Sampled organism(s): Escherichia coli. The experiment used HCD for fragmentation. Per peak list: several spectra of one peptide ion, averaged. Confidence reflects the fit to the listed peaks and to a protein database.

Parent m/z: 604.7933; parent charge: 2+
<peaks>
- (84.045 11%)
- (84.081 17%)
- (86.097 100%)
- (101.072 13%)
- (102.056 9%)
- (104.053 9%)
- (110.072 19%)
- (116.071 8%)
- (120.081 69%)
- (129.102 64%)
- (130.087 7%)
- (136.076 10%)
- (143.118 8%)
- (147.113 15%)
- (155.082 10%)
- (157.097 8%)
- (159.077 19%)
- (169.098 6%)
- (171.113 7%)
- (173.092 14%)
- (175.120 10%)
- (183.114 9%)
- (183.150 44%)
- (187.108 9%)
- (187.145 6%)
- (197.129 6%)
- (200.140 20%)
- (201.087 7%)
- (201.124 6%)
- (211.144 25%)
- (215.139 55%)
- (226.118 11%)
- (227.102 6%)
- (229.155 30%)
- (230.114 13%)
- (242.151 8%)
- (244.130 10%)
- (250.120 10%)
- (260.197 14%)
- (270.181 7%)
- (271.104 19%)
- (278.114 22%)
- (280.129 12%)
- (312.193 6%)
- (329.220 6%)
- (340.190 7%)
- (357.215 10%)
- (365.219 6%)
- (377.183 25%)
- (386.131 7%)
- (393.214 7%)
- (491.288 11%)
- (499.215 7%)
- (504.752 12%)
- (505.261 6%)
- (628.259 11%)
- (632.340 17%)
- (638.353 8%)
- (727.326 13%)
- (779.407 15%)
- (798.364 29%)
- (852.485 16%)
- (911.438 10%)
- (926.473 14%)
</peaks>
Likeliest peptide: EAPLAVELDHD, 99%
Modifications: none
Matched intensity: 27%
Bond coverage: 7 of 10
Peak identities:
| m/z | ion |
|---|---|
| 271.10 | y(2) +HD |
| 386.13 | y(3) +D |
| 499.22 | y(4) +L |
| 628.26 | y(5) +E |
| 727.33 | y(6) +V |
| 798.36 | y(7) +A |
| 504.75 | y(9) 2+ +PL |
| 201.09 | b(2) +EA |
| 280.13 | b(3)-H2O |
| 393.21 | b(4)-H2O |
| 102.06 | a(1) |
| 173.09 | a(2) |
| 84.05 | immonium E-H2O |
| 86.10 | immonium L/I |
| 110.07 | immonium H |
| 505.26 | y(9) 2+ 13C |